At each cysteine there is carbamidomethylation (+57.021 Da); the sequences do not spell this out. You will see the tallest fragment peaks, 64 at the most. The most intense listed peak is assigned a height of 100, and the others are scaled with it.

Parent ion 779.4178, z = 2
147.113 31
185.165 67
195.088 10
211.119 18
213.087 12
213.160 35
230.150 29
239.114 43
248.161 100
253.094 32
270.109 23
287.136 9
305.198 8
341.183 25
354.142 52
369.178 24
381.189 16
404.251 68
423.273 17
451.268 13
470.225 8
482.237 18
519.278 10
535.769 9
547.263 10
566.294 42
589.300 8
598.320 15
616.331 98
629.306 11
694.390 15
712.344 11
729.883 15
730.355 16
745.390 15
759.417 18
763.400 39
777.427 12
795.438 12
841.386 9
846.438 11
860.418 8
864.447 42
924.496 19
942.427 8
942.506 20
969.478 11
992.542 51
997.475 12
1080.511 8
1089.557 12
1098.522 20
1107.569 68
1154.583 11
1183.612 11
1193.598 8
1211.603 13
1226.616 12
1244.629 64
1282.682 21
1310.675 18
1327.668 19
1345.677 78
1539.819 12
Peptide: VITHDKTFPDGVTK
Posterior probability: 99%
Calculated monoisotopic mass: 1556.8199 Da; Precursor mass error: +0.8 ppm; Share of listed intensity explained: 86%; Bond coverage: 13 of 13; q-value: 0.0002; Protein's organism: Caenorhabditis elegans; Order taken from the database: none
Fragment annotation: 147.113: y1 | 185.165: a2 | 211.119: internal-TH-CO | 213.087: internal-PD | 213.160: b2 | 230.150: y2-H2O | 239.114: internal-TH | 248.161: y2 | 253.094: internal-HD | 270.109: internal-PDG | 354.142: internal-THD | 369.178: internal-PDGV | 381.189: internal-HDK | 404.251: y4 | 423.273: a4 | 451.268: b4 | 470.225: internal-PDGVT | 482.237: internal-THDK | 519.278: y5 | 566.294: b5 | 598.320: y6-H2O | 616.331: y6 | 694.390: b6 | 729.883: y13++ | 745.390: y7-H2O | 763.400: y7 | 777.427: b7-H2O | 795.438: b7 | 846.438: y8-H2O | 864.447: y8 | 924.496: b8-H2O | 942.506: b8 | 992.542: y9 | 1089.557: y10-H2O | 1107.569: y10 | 1154.583: b10 | 1183.612: a11 | 1193.598: b11-H2O | 1211.603: b11 | 1226.616: y11-H2O | 1244.629: y11 | 1282.682: a12 | 1310.675: b12 | 1327.668: y12-H2O | 1345.677: y12

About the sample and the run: Sample from Caenorhabditis elegans. Experimental condition: strain: syp-4::ha(ie29); gfp::cosa-1(meIs8); genotype: HA-tagged SYP-4, GFP-tagged COSA-1; material: meiotic nuclei from germline; time: young adult (48 hours after L1); medium: peptone-enriched nematode growth medium with E. coli OP50; treatment: bait: anti-HA antibody (SYP-4::HA); extract: anti-HA immunoprecipitation, in-gel digestion. Protein digestion was performed with chymotrypsin.